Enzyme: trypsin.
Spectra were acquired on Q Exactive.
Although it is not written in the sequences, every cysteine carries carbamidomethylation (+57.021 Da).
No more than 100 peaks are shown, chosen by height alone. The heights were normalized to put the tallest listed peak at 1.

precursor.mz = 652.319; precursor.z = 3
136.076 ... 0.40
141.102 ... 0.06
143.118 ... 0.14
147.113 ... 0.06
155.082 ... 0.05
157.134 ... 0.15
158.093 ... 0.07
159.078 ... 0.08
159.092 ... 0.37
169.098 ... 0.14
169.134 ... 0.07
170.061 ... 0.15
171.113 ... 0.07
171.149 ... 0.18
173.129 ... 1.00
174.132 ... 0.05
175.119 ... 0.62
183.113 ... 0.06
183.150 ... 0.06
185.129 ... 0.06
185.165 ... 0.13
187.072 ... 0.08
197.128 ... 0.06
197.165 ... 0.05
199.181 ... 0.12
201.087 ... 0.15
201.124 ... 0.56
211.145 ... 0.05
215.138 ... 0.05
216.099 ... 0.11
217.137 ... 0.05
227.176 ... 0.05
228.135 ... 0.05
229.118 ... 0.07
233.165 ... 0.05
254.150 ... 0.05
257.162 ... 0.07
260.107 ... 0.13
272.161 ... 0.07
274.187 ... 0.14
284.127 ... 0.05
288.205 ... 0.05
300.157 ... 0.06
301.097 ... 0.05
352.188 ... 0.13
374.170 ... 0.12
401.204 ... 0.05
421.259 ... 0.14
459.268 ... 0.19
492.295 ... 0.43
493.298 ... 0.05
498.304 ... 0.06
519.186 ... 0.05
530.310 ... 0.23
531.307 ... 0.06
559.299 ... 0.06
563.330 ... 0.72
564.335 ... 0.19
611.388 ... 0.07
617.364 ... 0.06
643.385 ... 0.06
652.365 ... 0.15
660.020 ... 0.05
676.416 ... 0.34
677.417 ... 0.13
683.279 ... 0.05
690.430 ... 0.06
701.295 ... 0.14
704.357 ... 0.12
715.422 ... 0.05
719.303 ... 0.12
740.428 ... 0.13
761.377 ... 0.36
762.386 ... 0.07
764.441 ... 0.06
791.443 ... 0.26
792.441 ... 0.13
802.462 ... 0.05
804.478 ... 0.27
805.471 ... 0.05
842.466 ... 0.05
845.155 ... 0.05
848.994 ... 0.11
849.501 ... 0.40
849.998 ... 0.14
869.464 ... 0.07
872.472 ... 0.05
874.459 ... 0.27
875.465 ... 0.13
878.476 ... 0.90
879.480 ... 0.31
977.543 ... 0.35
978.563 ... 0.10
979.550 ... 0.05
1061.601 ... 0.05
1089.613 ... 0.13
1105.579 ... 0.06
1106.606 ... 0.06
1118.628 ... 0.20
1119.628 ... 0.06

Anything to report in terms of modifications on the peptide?
No reportable modification.

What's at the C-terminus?
R, that is, arginine.

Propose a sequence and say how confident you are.
SIAECSAMQVSDLAAFVR
Confidence: firm, 99%
Close rivals: nothing close

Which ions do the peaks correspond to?
157.134 [int. IA-CO] | 158.093 [y1-NH3] | 159.078 [int. SA] | 173.129 [a2] | 174.132 [a2 isotope] | 175.119 [y1] | 183.113 [b2-H2O] | 185.129 [int. IA] | 201.087 [int. AE] | 201.124 [b2] | 228.135 [int. QV] | 229.118 [int. DL] | 254.150 [b3-H2O] | 257.162 [y2-NH3] | 260.107 [int. MQ] | 272.161 [b3] | 274.187 [y2] | 300.157 [int. DLA] | 401.204 [b4] | 421.259 [y3] | 492.295 [y4] | 493.298 [y4 isotope] | 563.330 [y5] | 564.335 [y5 isotope] | 676.416 [y6] | 677.417 [y6 isotope] | 701.295 [b7-H2O] | 719.303 [b7] | 791.443 [y7] | 792.441 [y7 isotope] | 878.476 [y8] | 879.480 [y8 isotope] | 977.543 [y9]

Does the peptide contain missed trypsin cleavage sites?
It has none.

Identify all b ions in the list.
b2, b3, b4 and b7.